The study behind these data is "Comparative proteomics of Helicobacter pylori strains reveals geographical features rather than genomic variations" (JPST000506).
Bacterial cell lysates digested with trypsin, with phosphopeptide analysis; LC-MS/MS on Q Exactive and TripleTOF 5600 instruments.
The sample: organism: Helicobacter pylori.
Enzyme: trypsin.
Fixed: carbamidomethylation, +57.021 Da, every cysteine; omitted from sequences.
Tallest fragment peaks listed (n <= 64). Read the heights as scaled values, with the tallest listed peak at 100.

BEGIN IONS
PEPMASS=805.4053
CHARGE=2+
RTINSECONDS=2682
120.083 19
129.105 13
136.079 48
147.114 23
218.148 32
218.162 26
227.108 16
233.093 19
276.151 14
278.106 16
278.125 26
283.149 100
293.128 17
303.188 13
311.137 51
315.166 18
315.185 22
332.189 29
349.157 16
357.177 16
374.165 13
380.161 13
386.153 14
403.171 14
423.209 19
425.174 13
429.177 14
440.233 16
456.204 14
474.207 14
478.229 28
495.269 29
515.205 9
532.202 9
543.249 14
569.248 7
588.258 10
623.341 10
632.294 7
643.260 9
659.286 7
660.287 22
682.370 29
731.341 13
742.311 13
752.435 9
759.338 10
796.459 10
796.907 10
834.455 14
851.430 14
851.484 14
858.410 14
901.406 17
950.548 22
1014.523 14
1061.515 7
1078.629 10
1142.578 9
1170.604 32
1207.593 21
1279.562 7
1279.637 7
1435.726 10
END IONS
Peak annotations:
440.23,y(3)+
851.48,y(7)+
950.55,y(8)+
1078.63,y(9)+
682.37,y(11)++
403.17,b(3)+
660.29,b(5)+
759.34,b(6)+
858.41,b(7)+
1170.60,b(10)+
1435.73,b(12)+
423.21,y(3)-NH3+
834.46,y(7)-NH3+
386.15,b(3)-NH3+
643.26,b(5)-NH3+
742.31,b(6)-NH3+
796.91,precursor-NH3++
357.18,int EQV
Suggested sequence: MDREQVVALQHQR (very strong)
Mods: none
Elemental formula: C66H112N24O21S
Calculated monoisotopic mass: 1608.8155 Da
Precursor error: -12.1 ppm
Bonds covered: 8 of 12
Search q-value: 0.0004
Residues the ladder does not order: M1-D2, A8-Q10, H11-Q12